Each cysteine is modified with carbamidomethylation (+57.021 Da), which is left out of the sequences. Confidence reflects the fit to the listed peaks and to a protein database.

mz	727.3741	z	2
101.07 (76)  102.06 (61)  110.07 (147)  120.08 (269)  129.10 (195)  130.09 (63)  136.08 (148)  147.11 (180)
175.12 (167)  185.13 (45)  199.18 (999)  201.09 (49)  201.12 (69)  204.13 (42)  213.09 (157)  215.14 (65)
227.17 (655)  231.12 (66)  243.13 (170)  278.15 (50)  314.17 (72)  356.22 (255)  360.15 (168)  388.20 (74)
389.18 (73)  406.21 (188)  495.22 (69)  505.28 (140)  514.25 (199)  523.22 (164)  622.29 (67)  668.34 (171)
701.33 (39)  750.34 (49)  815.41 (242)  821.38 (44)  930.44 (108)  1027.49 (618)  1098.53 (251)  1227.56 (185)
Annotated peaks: 147.11 (y1) | 278.15 (y2) | 406.21 (y3) | 505.28 (y4) | 668.34 (y5) | 815.41 (y6) | 930.44 (y7) | 1027.49 (y8) | 514.25 (y8^2+) | 1098.53 (y9) | 1227.56 (y10) | 227.17 (b2) | 356.22 (b3) | 129.10 (y1-18) | 130.09 (y1-17) | 388.20 (y3-18) | 389.18 (y3-17) | 199.18 (a2) | 201.09 (internal-EA) | 213.09 (internal-PD) | 215.14 (internal-LE-28) | 243.13 (internal-LE) | 314.17 (internal-LEA) | 360.15 (internal-PDF) | 523.22 (internal-PDFY) | 622.29 (internal-PDFYV) | 750.34 (internal-PDFYVQ) | 101.07 (immonium Q) | 102.06 (immonium E) | 120.08 (immonium F) | 136.08 (immonium Y)
Peptide: ILEAPDFYVQMK
Confidence in the match: 0.99
Precursor mass error: +0.9 ppm
Cleavages seen: 10 of 11
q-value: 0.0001
Protein match: Ankyrin repeat domain-containing protein 13A (Ankrd13a, Q80UP5)
Location: 116-127

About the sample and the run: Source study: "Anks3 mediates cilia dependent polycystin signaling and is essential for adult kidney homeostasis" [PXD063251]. Sample from Mus musculus. Experimental condition: strain: Pkd1 flox/flox; Pax8rtTA; TetOCre; material: primary kidney cell culture; extract: anti-Anks3 immunoprecipitate, 75 kDa gel band. Proteolysis was carried out with trypsin. Tandem mass spectra were obtained on Q Exactive Plus.